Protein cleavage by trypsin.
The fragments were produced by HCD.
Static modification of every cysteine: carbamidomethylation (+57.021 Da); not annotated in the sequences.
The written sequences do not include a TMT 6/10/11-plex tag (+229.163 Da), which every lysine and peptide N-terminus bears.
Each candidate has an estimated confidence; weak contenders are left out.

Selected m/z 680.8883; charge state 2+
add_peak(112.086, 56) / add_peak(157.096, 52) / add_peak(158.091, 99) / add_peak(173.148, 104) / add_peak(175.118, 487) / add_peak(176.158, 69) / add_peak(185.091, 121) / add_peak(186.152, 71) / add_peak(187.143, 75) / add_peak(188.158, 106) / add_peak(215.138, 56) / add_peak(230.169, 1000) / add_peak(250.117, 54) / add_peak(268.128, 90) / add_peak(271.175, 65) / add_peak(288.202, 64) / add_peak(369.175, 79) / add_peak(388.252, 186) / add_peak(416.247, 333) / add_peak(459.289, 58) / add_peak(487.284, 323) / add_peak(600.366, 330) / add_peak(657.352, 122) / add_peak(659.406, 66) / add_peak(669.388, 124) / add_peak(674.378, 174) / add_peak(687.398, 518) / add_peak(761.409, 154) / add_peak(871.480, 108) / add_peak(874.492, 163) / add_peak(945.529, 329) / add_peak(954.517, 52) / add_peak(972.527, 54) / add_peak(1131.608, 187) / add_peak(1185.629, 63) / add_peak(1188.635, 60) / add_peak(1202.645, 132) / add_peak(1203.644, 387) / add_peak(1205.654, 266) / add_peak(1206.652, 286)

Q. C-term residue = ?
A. Arginine (R).

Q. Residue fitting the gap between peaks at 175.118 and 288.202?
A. The gap equals 113.084 and corresponds to leucine or isoleucine (L/I), which has a residue mass of 113.084.

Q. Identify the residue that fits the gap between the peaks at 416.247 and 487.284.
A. Observed difference: 71.037. Matching residue: alanine (A). Residue mass: 71.037.

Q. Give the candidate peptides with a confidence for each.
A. WALSPSTTLR (near certain)

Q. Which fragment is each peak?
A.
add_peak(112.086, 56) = imm R-NH3 / add_peak(157.096, 52) = internal SP-CO / add_peak(158.091, 99) = y1-NH3 / add_peak(173.148, 104) = unknown / add_peak(175.118, 487) = y1 / add_peak(176.158, 69) = unknown / add_peak(185.091, 121) = internal SP / add_peak(186.152, 71) = unknown / add_peak(187.143, 75) = internal TL-CO / add_peak(188.158, 106) = unknown / add_peak(215.138, 56) = internal TL / add_peak(230.169, 1000) = intact tag / add_peak(250.117, 54) = unknown / add_peak(268.128, 90) = unknown / add_peak(271.175, 65) = y2-NH3 / add_peak(288.202, 64) = y2 / add_peak(369.175, 79) = unknown / add_peak(388.252, 186) = a1 / add_peak(416.247, 333) = b1 / add_peak(459.289, 58) = a2 / add_peak(487.284, 323) = b2 / add_peak(600.366, 330) = b3 / add_peak(657.352, 122) = y6-NH3 / add_peak(659.406, 66) = a4 / add_peak(669.388, 124) = b4-H2O / add_peak(674.378, 174) = y6 / add_peak(687.398, 518) = b4 / add_peak(761.409, 154) = y7 / add_peak(871.480, 108) = b6 / add_peak(874.492, 163) = y8 / add_peak(945.529, 329) = y9 / add_peak(954.517, 52) = b7-H2O / add_peak(972.527, 54) = b7 / add_peak(1131.608, 187) = unknown / add_peak(1185.629, 63) = unknown / add_peak(1188.635, 60) = unknown / add_peak(1202.645, 132) = unknown / add_peak(1203.644, 387) = unknown / add_peak(1205.654, 266) = unknown / add_peak(1206.652, 286) = unknown